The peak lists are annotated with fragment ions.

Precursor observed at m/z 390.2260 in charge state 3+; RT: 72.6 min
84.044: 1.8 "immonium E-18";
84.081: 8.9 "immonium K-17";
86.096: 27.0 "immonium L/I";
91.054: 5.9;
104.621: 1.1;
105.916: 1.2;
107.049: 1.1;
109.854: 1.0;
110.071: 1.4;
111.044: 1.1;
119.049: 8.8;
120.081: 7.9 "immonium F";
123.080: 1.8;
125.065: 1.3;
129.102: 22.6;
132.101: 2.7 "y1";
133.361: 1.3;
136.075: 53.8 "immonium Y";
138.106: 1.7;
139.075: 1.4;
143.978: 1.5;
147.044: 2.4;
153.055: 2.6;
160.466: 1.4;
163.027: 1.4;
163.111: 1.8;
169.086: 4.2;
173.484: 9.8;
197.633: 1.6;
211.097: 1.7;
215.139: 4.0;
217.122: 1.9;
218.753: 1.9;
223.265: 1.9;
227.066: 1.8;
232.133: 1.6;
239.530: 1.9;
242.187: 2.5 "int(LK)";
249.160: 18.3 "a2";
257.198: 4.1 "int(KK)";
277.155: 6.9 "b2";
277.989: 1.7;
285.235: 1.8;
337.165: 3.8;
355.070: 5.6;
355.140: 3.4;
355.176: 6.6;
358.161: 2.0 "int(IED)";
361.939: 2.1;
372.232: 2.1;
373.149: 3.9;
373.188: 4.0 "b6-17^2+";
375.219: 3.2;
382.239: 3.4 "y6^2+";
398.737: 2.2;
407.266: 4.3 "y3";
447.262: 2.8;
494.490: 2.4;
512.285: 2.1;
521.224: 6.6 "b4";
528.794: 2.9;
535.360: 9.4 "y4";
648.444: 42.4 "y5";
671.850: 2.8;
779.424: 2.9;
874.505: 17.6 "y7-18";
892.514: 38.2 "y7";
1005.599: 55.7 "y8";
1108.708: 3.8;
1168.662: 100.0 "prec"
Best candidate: YIEDLKKFL, probability 99%
Elemental formula: C57H89N11O15 | Matched intensity: 73% | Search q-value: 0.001 | Protein: Sodium/potassium-transporting ATPase subunit beta-3 (ATP1B3, P54709) | Position in protein: 106-114 | Taxon: Homo sapiens | Observed mass: 1167.656 Da

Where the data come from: The sample was obtained from Homo sapiens. Conditions of this sample: run type: fraction series; strain: SK-N-MC expressing HLA-A*02:01; material: cells; health: Ewing sarcoma; treatment: untreated; extract: HLA class I peptides (bb7.2 immunoprecipitation); fraction: 8. These peptides were analyzed without prior protease digestion. For these measurements the instrument was Orbitrap Fusion.